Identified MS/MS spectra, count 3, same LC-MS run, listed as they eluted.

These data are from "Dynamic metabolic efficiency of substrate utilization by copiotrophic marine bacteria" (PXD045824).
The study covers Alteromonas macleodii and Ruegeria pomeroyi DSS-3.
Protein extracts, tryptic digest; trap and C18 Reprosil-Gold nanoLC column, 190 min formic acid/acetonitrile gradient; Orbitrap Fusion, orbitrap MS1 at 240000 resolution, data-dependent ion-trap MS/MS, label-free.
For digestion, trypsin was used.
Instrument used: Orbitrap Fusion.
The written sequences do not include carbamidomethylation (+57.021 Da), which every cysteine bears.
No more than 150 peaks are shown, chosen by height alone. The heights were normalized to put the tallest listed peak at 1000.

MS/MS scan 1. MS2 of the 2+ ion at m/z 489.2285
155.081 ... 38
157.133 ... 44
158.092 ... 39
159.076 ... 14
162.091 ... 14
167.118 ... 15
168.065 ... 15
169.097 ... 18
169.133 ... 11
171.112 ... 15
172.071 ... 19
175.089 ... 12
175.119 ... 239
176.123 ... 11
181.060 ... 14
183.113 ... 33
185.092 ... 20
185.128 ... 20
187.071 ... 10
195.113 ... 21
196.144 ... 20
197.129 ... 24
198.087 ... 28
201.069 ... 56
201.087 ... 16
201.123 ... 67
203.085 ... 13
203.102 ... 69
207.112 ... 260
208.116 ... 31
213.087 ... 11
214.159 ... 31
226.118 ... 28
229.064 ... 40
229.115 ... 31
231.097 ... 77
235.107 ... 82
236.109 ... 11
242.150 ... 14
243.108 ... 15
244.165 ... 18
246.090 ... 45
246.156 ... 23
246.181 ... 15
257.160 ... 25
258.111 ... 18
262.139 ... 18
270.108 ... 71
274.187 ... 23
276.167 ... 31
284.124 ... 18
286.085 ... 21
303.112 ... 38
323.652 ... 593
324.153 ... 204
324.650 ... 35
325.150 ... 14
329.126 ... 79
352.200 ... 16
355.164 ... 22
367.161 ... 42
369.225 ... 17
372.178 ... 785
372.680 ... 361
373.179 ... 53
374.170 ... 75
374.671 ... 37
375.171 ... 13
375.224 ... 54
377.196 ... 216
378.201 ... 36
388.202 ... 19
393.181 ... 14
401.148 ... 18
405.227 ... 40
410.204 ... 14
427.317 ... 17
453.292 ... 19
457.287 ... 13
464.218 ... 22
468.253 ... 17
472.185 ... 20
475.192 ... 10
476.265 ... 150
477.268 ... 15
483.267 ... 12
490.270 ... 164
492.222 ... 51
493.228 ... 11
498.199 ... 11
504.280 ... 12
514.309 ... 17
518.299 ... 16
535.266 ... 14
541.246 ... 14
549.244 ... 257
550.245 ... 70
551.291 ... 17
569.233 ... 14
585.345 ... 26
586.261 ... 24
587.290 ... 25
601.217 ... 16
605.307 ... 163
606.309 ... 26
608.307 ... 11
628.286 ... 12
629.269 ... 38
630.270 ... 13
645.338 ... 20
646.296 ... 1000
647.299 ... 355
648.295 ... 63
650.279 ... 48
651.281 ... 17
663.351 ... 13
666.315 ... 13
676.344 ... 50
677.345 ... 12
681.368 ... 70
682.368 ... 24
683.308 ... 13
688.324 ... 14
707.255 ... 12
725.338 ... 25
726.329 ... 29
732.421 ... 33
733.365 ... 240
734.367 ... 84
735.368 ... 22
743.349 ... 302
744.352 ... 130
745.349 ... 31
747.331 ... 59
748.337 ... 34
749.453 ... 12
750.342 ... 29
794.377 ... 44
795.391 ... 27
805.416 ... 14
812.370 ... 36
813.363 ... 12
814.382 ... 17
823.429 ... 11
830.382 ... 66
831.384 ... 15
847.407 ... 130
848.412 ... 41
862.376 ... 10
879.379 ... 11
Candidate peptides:
- YAPPGDMAR (firm, 99%)
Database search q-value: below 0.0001; Protein's organism: Ruegeria pomeroyi
Fragment assignments:
* 155.081 = int PG
* 158.092 = y1-NH3
* 167.118 = int PP-CO
* 169.097 = int AP
* 175.089 = int MA-CO
* 175.119 = y1
* 176.123 = y1 iso1
* 195.113 = int PP
* 203.085 = int MA
* 207.112 = a2
* 208.116 = a2 iso1
* 235.107 = b2
* 236.109 = b2 iso1
* 246.156 = y2
* 270.108 = int PGD
* 323.652 = y6++
* 324.153 = y6++ iso1
* 367.161 = int PPGD
* 372.178 = y7++
* 372.680 = y7++ iso1
* 373.179 = y7++ iso2
* 377.196 = y3
* 378.201 = y3 iso1
* 401.148 = int PGDM
* 472.185 = int PGDMA
* 475.192 = y4-NH3
* 492.222 = y4
* 493.228 = y4 iso1
* 498.199 = int PPGDM
* 549.244 = y5
* 550.245 = y5 iso1
* 569.233 = int PPGDMA
* 628.286 = y6-H2O
* 629.269 = y6-NH3
* 630.270 = y6-NH3 iso1
* 646.296 = y6
* 647.299 = y6 iso1
* 725.338 = y7-H2O
* 726.329 = y7-NH3
* 743.349 = y7
* 744.352 = y7 iso1
* 745.349 = y7 iso2
* 814.382 = y8

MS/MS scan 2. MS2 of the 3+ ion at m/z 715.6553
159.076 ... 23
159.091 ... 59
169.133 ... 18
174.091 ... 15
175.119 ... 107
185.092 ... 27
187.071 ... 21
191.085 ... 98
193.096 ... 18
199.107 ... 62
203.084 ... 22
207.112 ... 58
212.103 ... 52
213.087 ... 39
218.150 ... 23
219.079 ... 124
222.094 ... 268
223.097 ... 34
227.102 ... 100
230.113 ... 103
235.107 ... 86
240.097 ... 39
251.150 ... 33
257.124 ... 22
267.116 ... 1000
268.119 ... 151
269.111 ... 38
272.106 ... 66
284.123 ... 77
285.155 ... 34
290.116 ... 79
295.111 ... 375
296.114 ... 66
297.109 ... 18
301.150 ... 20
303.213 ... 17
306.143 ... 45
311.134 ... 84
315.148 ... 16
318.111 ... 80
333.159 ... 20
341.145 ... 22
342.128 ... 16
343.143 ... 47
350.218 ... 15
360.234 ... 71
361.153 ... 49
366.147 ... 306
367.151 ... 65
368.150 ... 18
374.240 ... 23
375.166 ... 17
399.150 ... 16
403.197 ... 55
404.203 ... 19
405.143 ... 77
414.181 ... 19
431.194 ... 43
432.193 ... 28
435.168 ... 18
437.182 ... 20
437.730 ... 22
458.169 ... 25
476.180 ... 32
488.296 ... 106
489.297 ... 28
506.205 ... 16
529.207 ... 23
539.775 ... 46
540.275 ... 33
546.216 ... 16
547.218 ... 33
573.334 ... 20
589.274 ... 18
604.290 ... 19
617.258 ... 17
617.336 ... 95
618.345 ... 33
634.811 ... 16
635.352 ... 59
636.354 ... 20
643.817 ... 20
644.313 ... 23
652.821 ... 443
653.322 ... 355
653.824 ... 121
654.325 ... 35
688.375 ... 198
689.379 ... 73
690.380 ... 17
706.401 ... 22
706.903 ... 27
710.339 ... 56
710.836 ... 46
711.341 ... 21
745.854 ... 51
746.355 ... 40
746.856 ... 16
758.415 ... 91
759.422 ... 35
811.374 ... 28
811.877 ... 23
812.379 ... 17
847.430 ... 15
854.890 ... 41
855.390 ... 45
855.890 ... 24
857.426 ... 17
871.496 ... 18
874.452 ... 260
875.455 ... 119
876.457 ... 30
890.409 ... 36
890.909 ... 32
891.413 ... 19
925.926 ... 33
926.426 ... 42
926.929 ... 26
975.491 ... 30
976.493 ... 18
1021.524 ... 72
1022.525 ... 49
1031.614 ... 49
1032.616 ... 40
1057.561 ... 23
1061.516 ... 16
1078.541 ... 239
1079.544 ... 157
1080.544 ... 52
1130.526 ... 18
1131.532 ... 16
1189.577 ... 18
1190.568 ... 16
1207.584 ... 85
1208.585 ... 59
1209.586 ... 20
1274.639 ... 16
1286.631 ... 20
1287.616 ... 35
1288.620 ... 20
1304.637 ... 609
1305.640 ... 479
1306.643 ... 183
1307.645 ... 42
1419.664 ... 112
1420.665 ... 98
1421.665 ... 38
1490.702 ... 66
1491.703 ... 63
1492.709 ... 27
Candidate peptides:
- MYAASMADPEGFWAEQGKR (firm, 99%)
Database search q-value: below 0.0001; Protein's organism: Ruegeria pomeroyi
Fragment assignments:
* 159.076 = int AS
* 159.091 = Imm-W
* 175.119 = y1
* 185.092 = int DP-CO
* 187.071 = int AD
* 191.085 = int SM-CO
* 199.107 = int PE-CO
* 203.084 = int MA
* 207.112 = int YA-CO
* 212.103 = int AAS-H2O
* 213.087 = int DP
* 219.079 = int SM
* 227.102 = int PE
* 230.113 = int AAS
* 235.107 = int YA
* 267.116 = a2
* 268.119 = a2 iso1
* 272.106 = int ASM-H2O
* 284.123 = int ADP
* 290.116 = int ASM
* 295.111 = b2
* 296.114 = b2 iso1
* 303.213 = y2
* 306.143 = int YAA
* 318.111 = int MAD
* 342.128 = int DPE
* 360.234 = y3
* 361.153 = int AASM
* 366.147 = b3
* 367.151 = b3 iso1
* 399.150 = int DPEG
* 405.143 = int SMAD
* 431.194 = int PEGF
* 437.182 = b4
* 437.730 = y7++
* 488.296 = y4
* 489.297 = y4 iso1
* 506.205 = b5-H2O
* 539.775 = y9++
* 540.275 = y9++ iso1
* 604.290 = y10++
* 617.336 = y5
* 643.817 = y11-H2O++
* 644.313 = y11-NH3++
* 652.821 = y11++
* 653.322 = y11++ iso1
* 653.824 = y11++ iso2
* 654.325 = y11++ iso3
* 688.375 = y6
* 689.379 = y6 iso1
* 690.380 = y6 iso2
* 710.339 = y12++
* 710.836 = y12++ iso1
* 711.341 = y12++ iso2
* 745.854 = y13++
* 746.355 = y13++ iso1
* 746.856 = y13++ iso2
* 811.374 = y14++
* 811.877 = y14++ iso1
* 812.379 = y14++ iso2
* 854.890 = y15++
* 855.390 = y15++ iso1
* 855.890 = y15++ iso2
* 857.426 = y7-NH3
* 874.452 = y7
* 875.455 = y7 iso1
* 876.457 = y7 iso2
* 890.409 = y16++
* 890.909 = y16++ iso1
* 891.413 = y16++ iso2
* 925.926 = y17++
* 926.426 = y17++ iso1
* 926.929 = y17++ iso2
* 1021.524 = y8
* 1022.525 = y8 iso1
* 1061.516 = y9-NH3
* 1078.541 = y9
* 1079.544 = y9 iso1
* 1080.544 = y9 iso2
* 1189.577 = y10-H2O
* 1207.584 = y10
* 1208.585 = y10 iso1
* 1209.586 = y10 iso2
* 1286.631 = y11-H2O
* 1287.616 = y11-NH3
* 1288.620 = y11-NH3 iso1
* 1304.637 = y11
* 1305.640 = y11 iso1
* 1306.643 = y11 iso2
* 1307.645 = y11 iso3
* 1419.664 = y12
* 1420.665 = y12 iso1
* 1421.665 = y12 iso2
* 1490.702 = y13
* 1491.703 = y13 iso1
* 1492.709 = y13 iso2
Likely also present: LHVGLDPDQLDALGQAQGVAK/3 at m/z 715.71, with y2 218.150, b2 251.150, b3 350.218, y4 374.240, y6 573.334, b6 635.352, y8 758.415, b8 847.430, y9 871.496, b9 975.491, y11 1057.561, b12 1274.639

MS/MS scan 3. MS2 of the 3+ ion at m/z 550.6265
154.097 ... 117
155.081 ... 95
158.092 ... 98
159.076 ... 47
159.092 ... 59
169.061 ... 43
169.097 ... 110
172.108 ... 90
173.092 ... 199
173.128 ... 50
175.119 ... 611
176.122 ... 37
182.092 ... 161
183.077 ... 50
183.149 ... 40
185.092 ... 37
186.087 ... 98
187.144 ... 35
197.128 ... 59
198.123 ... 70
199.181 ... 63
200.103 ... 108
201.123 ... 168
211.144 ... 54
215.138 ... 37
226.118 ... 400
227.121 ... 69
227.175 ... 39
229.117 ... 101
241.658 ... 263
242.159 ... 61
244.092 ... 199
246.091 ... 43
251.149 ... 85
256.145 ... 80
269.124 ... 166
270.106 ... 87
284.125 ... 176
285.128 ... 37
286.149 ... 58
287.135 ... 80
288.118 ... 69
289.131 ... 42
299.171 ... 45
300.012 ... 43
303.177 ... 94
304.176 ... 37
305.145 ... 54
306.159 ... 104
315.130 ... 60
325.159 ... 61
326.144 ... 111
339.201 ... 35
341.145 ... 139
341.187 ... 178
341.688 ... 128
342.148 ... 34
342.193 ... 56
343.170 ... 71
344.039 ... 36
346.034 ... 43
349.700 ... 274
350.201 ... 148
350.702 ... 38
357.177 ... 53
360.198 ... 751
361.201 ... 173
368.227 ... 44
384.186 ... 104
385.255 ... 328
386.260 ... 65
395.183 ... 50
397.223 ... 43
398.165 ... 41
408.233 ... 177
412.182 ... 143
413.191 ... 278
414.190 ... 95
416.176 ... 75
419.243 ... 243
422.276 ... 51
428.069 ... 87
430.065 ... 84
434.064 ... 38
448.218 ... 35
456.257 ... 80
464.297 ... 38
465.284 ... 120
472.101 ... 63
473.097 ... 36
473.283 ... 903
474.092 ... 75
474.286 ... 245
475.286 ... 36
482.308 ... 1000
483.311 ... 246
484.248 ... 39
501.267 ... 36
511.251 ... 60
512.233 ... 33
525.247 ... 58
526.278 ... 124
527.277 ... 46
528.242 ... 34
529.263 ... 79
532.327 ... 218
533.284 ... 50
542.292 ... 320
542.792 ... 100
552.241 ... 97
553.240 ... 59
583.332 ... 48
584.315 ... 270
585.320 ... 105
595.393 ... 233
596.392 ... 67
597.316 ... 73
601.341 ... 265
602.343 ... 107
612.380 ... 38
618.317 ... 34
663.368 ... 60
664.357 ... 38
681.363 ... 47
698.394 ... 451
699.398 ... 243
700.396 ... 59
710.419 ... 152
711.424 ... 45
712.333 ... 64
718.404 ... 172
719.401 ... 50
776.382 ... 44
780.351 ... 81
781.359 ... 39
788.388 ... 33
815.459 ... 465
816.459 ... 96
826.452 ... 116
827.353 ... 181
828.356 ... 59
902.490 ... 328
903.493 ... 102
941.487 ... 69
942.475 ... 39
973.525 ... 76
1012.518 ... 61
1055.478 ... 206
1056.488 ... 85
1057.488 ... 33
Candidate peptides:
- FQHLADDLDLPPLR (firm, 99%)
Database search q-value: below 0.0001; Protein's organism: Ruegeria pomeroyi
Fragment assignments:
* 158.092 = y1-NH3
* 175.119 = y1
* 176.122 = y1 iso1
* 241.658 = y4++
* 242.159 = y4++ iso1
* 368.227 = y3-NH3
* 385.255 = y3
* 386.260 = y3 iso1
* 395.183 = b3-H2O
* 413.191 = b3
* 464.297 = y4-H2O
* 465.284 = y4-NH3
* 482.308 = y4
* 483.311 = y4 iso1
* 526.278 = b4
* 527.277 = b4 iso1
* 528.242 = b9++
* 595.393 = y5
* 596.392 = y5 iso1
* 597.316 = b5
* 710.419 = y6
* 711.424 = y6 iso1
* 1055.478 = b9
* 1056.488 = b9 iso1
* 1057.488 = b9 iso2